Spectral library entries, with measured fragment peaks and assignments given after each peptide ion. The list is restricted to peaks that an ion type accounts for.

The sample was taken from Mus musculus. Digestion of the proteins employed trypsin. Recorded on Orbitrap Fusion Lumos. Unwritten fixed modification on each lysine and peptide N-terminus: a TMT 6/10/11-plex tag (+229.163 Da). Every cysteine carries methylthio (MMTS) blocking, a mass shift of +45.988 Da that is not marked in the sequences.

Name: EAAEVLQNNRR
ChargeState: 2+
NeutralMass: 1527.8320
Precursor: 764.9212
msms:
- [756.410, 100, "parent-NH3++"]
- [175.119, 34, "y1+"]
- [1354.721, 16, "b10+"]
- [755.918, 13, "parent-H2O++"]
- [630.330, 12, "b4+"]
- [729.398, 11, "b5+"]
- [230.170, 10, "intact tag"]
- [359.213, 9, "b1+"]
- [677.867, 9, "b10++"]
- [585.821, 9, "y10++"]
- [842.482, 7, "b6+"]
- [331.219, 6, "y2+"]
- [430.250, 6, "b2+"]
- [970.540, 5, "b7+"]
- [501.287, 5, "b3+"]
- [1326.731, 4, "a10+"]
- [1170.632, 4, "y10+"]
- [1198.622, 4, "b9+"]
- [899.517, 3, "y7+"]
- [1084.583, 3, "b8+"]
- [1153.607, 3, "y10-NH3+"]
- [1337.695, 2, "b10-NH3+"]
- [1099.597, 2, "y9+"]
- [602.335, 2, "a4+"]
- [882.490, 2, "y7-NH3+"]
- [402.255, 2, "a2+"]
Assignment confidence: 99%

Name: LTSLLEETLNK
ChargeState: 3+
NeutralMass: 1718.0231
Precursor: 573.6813
msms:
- [490.318, 100, "y2+"]
- [644.417, 90, "b4+"]
- [757.501, 61, "b5+"]
- [886.543, 49, "b6+"]
- [376.275, 48, "y1+"]
- [230.170, 42, "intact tag"]
- [603.402, 37, "y3+"]
- [531.333, 29, "b3+"]
- [704.450, 20, "y4+"]
- [102.055, 17, "imm E"]
- [1015.586, 16, "b7+"]
- [626.406, 11, "b4-H2O+"]
- [444.302, 11, "b2+"]
- [259.092, 11, "int EE"]
- [616.422, 10, "a4+"]
- [473.291, 10, "y2-NH3+"]
- [1098.624, 10, "b8-H2O+"]
- [833.493, 9, "y5+"]
- [343.254, 9, "b1+"]
- [513.323, 7, "b3-H2O+"]
- [243.134, 7, "int LE"]
- [342.129, 7, "int EET-H2O"]
- [1116.635, 6, "b8+"]
- [213.087, 6, "int ET-H2O"]
- [962.533, 6, "y6+"]
- [187.144, 6, "int TL-CO"]
- [241.082, 6, "int EE-H2O"]
- [815.480, 5, "y5-H2O+"]
- [729.507, 5, "a5+"]
- [215.139, 4, "int TL"]
- [231.097, 4, "int ET"]
- [197.128, 4, "int TL-H2O"]
- [858.552, 3, "a6+"]
- [315.259, 3, "a1+"]
- [944.526, 3, "y6-H2O+"]
- [360.141, 3, "int EET"]
Assignment confidence: 99%

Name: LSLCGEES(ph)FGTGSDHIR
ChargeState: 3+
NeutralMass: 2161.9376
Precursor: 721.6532
msms:
- [842.410, 100, "y8+"]
- [878.430, 80, "b6+"]
- [749.388, 59, "b5+"]
- [684.342, 57, "y6+"]
- [120.081, 56, "imm F"]
- [230.170, 56, "intact tag"]
- [543.370, 55, "b3+"]
- [425.261, 54, "y3+"]
- [692.367, 42, "b4+"]
- [785.390, 35, "y7+"]
- [430.286, 32, "b2+"]
- [1076.494, 30, "b8-H3PO4+"]
- [850.435, 24, "a6+"]
- [343.254, 23, "b1+"]
- [175.119, 23, "y1+"]
- [102.055, 22, "imm E"]
- [824.401, 20, "y8-H2O+"]
- [627.321, 14, "y5+"]
- [288.203, 14, "y2+"]
- [1058.497, 13, "y10-H3PO4+"]
- [1187.543, 13, "y11-H3PO4+"]
- [515.375, 12, "a3+"]
- [540.287, 11, "y4+"]
- [110.071, 10, "imm H"]
- [342.674, 10, "y6++"]
- [187.071, 10, "int GE"]
- [315.259, 9, "a1+"]
- [1007.470, 9, "b7+"]
- [159.076, 8, "int GT"]
- [412.704, 7, "y8-H2O++"]
- [989.478, 7, "y9+"]
- [393.198, 7, "y7++"]
- [421.709, 7, "y8++"]
Assignment confidence: 99%